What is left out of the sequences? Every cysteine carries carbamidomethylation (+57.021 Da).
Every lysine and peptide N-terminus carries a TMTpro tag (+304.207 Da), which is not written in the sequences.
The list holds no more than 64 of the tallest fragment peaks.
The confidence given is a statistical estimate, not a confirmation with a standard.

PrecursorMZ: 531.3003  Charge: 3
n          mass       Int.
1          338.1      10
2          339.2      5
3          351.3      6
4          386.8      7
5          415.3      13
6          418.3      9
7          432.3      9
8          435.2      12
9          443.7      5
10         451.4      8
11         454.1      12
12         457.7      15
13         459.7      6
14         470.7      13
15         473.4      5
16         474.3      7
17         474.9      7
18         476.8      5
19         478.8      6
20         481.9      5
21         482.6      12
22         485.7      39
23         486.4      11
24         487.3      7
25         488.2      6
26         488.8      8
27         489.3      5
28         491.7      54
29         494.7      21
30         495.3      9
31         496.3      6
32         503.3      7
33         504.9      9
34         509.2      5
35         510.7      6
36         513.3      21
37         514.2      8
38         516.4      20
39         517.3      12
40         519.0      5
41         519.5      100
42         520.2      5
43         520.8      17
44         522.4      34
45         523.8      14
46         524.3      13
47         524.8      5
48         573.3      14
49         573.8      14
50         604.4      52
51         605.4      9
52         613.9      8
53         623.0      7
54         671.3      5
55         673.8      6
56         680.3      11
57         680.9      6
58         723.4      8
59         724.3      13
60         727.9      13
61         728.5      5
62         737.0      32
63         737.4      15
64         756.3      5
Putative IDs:
#1 VTVPAGGTASVDLT, about even, 60%
Precursor neutral mass: 1590.879 Da
Fragment matches: 573.3 is b10^2 | 604.4 is b3 | 680.3 is b12^2 | 737.0 is b13^2

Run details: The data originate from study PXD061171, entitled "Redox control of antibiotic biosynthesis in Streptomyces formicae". Sample: Streptomyces formicae. The sample: material: whole-cell biomass; medium: SFM agar; time: 5 days growth. The protein sample was treated with trypsin for digestion. These are CID spectra acquired on Orbitrap Eclipse. Low-resolution MS/MS; allow 0.5 m/z on fragment masses.